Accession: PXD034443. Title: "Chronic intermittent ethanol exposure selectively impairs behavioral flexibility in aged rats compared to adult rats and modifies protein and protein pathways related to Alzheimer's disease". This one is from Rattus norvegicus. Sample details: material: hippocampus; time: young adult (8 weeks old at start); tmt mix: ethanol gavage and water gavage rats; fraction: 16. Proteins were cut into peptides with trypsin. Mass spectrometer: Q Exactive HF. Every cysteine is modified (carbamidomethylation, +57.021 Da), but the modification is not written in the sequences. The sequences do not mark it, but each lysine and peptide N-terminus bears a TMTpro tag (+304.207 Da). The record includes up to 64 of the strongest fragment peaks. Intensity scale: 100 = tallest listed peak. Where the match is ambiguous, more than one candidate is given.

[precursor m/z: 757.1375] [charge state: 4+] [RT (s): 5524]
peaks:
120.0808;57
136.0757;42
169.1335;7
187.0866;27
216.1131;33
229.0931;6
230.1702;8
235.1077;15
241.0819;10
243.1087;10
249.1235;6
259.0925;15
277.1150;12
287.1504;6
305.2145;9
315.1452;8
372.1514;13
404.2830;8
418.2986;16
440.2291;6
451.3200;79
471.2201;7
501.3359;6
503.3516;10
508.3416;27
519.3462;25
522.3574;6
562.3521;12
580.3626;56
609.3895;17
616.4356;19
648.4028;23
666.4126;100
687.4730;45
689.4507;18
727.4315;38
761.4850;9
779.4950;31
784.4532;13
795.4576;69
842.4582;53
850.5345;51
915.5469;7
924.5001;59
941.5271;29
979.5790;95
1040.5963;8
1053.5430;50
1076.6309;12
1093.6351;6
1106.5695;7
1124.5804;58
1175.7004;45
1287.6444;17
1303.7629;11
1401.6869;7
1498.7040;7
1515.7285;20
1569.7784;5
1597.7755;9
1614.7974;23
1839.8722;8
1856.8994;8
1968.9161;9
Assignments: 451.3200 -> y1 +K; 580.3626 -> y2 +E; 727.4315 -> y3 +F; 842.4582 -> y4 +D; 941.5271 -> y5 +V; 1040.5963 -> y6 +V; 418.2986 -> b1 +L; 519.3462 -> b2 +T; 666.4126 -> b3 +F; 795.4576 -> b4 +E; 924.5001 -> b5 +E; 1053.5430 -> b6 +E; 1124.5804 -> b7 +A; 1287.6444 -> b8 +Y; 1401.6869 -> b9 +N; 1515.7285 -> b10 +N; 1614.7974 -> b11 +V; 1856.8994 -> b13 +NQ; 562.3521 -> y2-H2O; 501.3359 -> b2-H2O; 648.4028 -> b3-H2O; 1106.5695 -> b7-H2O; 1498.7040 -> b10-NH3; 1597.7755 -> b11-NH3; 1839.8722 -> b13-NH3; 1968.9161 -> b14-NH3; 229.0931 -> internal NN; 235.1077 -> internal AY; 241.0819 -> internal EE-H2O; 243.1087 -> internal NQ; 249.1235 -> internal TF; 259.0925 -> internal EE; 372.1514 -> internal NQE; 471.2201 -> internal VNQE; 120.0808 -> imm. F; 136.0757 -> imm. Y; 305.2145 -> whole tag
First choice: LTFEEEAYNNVNQEVVDFEK - 99%
PTMs: only the fixed ones
Calculated mass: 3024.5213 Da
Precursor error: -0.1 ppm
Share of listed intensity explained: 64%
Species: Rattus norvegicus
Measured neutral mass: 3024.521 Da